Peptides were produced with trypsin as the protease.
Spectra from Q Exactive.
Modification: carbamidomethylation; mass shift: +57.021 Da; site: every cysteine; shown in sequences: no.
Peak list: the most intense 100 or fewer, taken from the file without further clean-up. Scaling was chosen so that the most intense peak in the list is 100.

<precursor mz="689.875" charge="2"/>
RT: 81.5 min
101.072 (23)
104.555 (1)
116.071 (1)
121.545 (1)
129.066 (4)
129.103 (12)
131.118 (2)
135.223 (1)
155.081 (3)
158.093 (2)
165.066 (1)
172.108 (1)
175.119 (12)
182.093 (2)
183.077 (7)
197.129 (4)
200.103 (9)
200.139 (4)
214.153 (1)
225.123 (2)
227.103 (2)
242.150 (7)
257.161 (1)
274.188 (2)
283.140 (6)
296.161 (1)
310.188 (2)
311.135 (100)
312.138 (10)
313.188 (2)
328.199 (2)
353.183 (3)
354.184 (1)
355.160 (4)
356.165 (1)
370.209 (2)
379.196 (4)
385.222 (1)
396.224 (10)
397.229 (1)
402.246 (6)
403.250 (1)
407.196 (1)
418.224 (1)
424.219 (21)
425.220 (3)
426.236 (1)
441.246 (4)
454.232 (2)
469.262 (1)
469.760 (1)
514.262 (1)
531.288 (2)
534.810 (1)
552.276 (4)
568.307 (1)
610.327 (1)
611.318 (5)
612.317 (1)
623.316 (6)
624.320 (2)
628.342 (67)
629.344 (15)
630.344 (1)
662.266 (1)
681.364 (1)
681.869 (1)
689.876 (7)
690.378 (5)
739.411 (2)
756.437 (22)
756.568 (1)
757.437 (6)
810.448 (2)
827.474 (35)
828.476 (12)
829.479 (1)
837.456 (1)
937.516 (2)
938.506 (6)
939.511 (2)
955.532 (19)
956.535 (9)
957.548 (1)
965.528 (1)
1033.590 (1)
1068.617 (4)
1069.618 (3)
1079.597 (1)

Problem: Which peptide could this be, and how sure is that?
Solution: {"[Gln->pyro-Glu]-QAQLQAKPEQVR": "99%"}

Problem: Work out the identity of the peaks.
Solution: 101.072 (imm(Q)), 155.081 (a2), 158.093 (y1-NH3), 165.066 (b2-H2O), 172.108 (internal-AQ-CO), 175.119 (y1), 183.077 (b2), 200.103 (internal-AQ), 200.139 (internal-AK), 227.103 (internal-PE), 242.150 (internal-QL), 257.161 (y2-NH3), 274.188 (y2), 283.140 (a3), 311.135 (b3), 312.138 (b3 iso1), 313.188 (internal-AQL), 328.199 (internal-QAK), 355.160 (internal-PEQ), 356.165 (internal-PEQ iso1), 370.209 (y6-NH3 2+), 385.222 (y3-NH3), 396.224 (a4), 397.229 (a4 iso1), 402.246 (y3), 403.250 (y3 iso1), 407.196 (b4-NH3), 424.219 (b4), 425.220 (b4 iso1), 426.236 (internal-AKPE), 441.246 (internal-AQLQ), 454.232 (internal-PEQV), 469.262 (y8-H2O 2+), 469.760 (y8-NH3 2+), 514.262 (y4-NH3), 531.288 (y4), 534.810 (y9 2+), 552.276 (b5), 610.327 (y5-H2O), 611.318 (y5-NH3), 612.317 (y5-NH3 iso1), 623.316 (b6), 624.320 (b6 iso1), 628.342 (y5), 629.344 (y5 iso1), 630.344 (y5 iso2), 681.364 (precursor-NH3 2+), 681.869 (precursor-NH3 2+ iso1), 689.876 (precursor 2+), 690.378 (precursor 2+ iso1), 739.411 (y6-NH3), 756.437 (y6), 757.437 (y6 iso1), 810.448 (y7-NH3), 827.474 (y7), 828.476 (y7 iso1), 829.479 (y7 iso2), 937.516 (y8-H2O), 938.506 (y8-NH3), 939.511 (y8-NH3 iso1), 955.532 (y8), 956.535 (y8 iso1), 1068.617 (y9), 1069.618 (y9 iso1)

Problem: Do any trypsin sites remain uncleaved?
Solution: Zero.